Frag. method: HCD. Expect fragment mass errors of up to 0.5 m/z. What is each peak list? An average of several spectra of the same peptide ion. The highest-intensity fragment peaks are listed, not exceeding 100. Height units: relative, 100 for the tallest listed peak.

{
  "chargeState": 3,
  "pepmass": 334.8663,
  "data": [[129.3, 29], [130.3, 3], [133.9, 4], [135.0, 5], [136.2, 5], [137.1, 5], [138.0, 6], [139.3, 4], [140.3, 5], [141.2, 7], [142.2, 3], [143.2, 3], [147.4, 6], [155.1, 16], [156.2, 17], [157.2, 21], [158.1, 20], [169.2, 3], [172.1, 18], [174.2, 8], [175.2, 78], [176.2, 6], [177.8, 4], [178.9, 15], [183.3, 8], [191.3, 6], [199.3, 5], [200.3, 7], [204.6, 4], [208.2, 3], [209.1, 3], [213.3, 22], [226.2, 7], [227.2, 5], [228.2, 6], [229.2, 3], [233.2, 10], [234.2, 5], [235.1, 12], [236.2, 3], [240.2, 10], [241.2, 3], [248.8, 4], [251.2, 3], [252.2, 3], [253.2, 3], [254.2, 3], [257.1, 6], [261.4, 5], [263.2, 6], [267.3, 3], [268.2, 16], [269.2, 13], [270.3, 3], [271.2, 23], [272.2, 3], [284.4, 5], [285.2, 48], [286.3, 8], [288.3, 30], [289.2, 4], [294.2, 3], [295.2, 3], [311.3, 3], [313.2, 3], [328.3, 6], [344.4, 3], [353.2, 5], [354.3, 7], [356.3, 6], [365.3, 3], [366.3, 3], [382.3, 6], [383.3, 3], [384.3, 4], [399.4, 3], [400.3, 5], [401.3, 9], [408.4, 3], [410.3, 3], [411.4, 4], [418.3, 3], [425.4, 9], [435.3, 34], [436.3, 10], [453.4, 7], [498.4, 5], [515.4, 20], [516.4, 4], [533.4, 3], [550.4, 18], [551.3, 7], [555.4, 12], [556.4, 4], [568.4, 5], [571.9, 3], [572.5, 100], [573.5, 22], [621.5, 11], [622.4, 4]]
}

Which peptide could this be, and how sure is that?
RKPADFLR - almost certain, 98%

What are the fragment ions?
175.2 y1
288.3 y2
435.3 y3
550.4 y4
621.5 y5
285.2 b2
382.3 b3
453.4 b4
568.4 b5
157.2 y1-H2O
271.2 y2-NH3
268.2 b2-NH3
436.3 y3 13C
622.4 y5 13C

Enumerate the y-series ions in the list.
y1, y2, y3, y4 and y5.

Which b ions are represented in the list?
b2, b3, b4 and b5.

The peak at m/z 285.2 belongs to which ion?
At m/z 285.2 the ion is b2, which denotes the first 2 residues (RK), charge 1+.